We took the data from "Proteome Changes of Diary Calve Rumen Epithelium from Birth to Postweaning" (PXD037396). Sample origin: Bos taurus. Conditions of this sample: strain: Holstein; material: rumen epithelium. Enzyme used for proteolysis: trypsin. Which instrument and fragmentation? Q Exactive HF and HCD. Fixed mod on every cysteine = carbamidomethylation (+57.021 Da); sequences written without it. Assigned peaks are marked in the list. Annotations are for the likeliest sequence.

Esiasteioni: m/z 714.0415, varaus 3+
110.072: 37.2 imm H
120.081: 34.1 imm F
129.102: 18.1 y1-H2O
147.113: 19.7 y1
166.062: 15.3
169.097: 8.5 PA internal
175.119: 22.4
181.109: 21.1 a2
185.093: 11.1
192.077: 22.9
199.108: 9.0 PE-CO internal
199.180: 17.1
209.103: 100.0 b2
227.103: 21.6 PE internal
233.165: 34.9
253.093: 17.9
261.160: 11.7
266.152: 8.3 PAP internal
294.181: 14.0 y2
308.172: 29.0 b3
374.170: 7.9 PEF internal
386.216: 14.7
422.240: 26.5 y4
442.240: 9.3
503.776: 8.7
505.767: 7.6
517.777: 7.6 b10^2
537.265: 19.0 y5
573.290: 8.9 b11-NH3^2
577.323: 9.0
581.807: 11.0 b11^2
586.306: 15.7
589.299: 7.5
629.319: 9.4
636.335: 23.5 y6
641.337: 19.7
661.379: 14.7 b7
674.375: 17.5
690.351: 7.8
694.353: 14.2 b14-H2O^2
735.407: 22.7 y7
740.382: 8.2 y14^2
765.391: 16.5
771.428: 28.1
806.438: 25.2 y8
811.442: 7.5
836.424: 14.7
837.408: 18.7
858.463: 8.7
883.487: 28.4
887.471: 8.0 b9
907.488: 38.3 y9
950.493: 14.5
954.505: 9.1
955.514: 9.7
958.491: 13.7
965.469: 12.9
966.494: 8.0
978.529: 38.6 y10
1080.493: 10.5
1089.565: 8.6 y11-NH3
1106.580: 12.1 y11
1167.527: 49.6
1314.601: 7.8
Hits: {"AHVGKPAPEFQATAVVDGAFK": "very high"}
PTMs: none
Elemental formula: C98H150N26O28
Mass error: -4.0 ppm
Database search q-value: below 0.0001
Taxon: Bos taurus